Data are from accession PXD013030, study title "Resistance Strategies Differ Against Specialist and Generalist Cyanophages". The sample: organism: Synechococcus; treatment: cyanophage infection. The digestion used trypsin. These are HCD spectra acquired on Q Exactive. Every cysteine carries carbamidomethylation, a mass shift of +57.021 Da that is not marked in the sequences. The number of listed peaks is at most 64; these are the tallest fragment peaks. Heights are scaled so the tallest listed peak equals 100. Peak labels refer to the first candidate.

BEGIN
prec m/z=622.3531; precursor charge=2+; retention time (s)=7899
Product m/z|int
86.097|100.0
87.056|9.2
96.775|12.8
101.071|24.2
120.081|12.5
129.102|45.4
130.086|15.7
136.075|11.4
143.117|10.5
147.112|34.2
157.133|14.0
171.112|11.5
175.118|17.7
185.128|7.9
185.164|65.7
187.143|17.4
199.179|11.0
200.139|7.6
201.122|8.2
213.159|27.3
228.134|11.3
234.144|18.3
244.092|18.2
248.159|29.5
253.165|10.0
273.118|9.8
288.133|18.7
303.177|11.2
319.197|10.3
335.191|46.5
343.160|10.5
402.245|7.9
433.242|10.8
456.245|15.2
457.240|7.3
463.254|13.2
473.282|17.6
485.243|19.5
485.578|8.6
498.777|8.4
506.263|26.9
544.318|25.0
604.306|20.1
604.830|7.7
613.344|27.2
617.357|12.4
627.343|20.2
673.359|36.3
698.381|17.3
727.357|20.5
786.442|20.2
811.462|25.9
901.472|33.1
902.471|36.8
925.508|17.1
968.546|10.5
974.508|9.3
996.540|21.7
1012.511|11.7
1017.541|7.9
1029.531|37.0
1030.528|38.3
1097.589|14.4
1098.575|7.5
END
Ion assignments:
86.097 immonium L/I
87.056 immonium N
129.102 y1-18
130.086 y1-17
147.112 y1
248.159 y2
253.165 b2-17
319.197 y3
433.242 y4
463.254 b8^2
498.777 b9^2
613.344 precursor-18^2
617.357 y6
627.343 b5
698.381 b6
811.462 b7
925.508 b8
968.546 a9
974.508 y9
996.540 b9
1097.589 b10
Proposed peptide: LRLEDAINATK
Match confidence: moderate
Also possible: LRIEDALNATK [very weak]
The sequence fits with Ile and with Leu.